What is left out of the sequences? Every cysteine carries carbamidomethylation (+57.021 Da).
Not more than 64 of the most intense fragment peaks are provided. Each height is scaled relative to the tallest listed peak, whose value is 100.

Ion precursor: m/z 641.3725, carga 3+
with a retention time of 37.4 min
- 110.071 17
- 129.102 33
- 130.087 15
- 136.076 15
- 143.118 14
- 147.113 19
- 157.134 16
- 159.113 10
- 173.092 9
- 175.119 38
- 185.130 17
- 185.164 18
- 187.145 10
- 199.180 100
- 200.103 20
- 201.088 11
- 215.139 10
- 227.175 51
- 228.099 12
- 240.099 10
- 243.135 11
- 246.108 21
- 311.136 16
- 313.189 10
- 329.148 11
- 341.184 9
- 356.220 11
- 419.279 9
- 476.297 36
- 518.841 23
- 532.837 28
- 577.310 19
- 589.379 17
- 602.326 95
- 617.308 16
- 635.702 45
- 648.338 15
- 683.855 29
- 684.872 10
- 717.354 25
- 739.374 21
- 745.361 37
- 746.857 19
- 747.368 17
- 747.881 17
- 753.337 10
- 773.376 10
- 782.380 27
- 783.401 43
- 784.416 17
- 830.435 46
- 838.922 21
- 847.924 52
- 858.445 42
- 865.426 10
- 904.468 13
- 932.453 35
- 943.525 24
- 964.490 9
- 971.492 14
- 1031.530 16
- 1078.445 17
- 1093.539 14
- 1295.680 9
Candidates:
- RRVVLVNNILQNAQER (confidence 0.90)
Modified residues: none
Precursor mass error: -0.7 ppm
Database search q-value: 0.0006
Assigned peaks:
175.119 y1
617.308 y5
745.361 y6
858.445 y7
419.279 b7^2
476.297 b8^2
532.837 b9^2
589.379 b10^2
635.702 precursor-NH3^3

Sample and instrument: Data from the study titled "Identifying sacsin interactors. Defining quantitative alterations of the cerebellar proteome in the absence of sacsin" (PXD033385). Species in the dataset: Homo sapiens and Mus musculus. Recorded for this sample: strain: C57BL/6; material: cerebellum; genotype: Sacs knockout; extract: whole tissue lysate (8 M urea); method: Orbitrap Exploris 480. The peptides result from digestion with trypsin. Spectra were acquired by HCD fragmentation.